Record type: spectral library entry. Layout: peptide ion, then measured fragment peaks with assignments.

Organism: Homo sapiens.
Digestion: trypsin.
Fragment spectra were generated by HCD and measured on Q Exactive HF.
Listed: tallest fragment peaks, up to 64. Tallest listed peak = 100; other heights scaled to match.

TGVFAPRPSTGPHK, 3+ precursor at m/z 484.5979
552.957|100.0
243.133|65.6
597.822|63.8 "y11^2"
120.081|50.5 "imm F"
203.118|41.2
596.637|32.3
524.286|28.9 "y10^2"
215.139|24.5
242.150|22.6
159.076|22.5 "b2"
251.121|22.2
129.102|21.8 "y1-H2O"
488.769|19.1 "y9^2"
675.867|15.7 "y13^2"
356.219|14.4
593.802|14.1
329.192|13.3
588.817|12.9 "y11-H2O^2"
175.119|12.8
147.113|11.8 "y1"
647.356|11.3 "y12^2"
258.145|10.9 "b3"
501.278|10.6
159.113|9.7
533.775|9.6
727.370|8.2
510.773|6.9
372.189|6.8
814.419|6.8
225.124|6.8
523.946|6.4
487.265|6.3
130.086|6.2 "y1-NH3"
652.278|6.2
136.076|6.0
131.081|5.9 "a2"
391.742|5.9
284.171|5.7 "y2"
490.924|5.7
590.633|5.4
371.189|5.3
373.244|5.3
521.236|5.3
191.118|5.0 "y3^2"
275.207|4.8
525.280|4.7
319.162|4.6
213.123|4.6
738.371|4.6
353.180|4.6
158.095|4.5
976.532|4.5 "y9"
226.119|4.4
515.779|4.3 "y10-NH3^2"
479.765|4.3 "y9-H2O^2"
187.072|4.2
667.360|4.2 "y13-NH3^2"
547.283|4.1
230.077|4.1
515.284|4.1 "y10-H2O^2"
338.214|4.1
480.260|4.1 "y9-NH3^2"
212.880|4.1
467.257|3.9
P(correct): 99%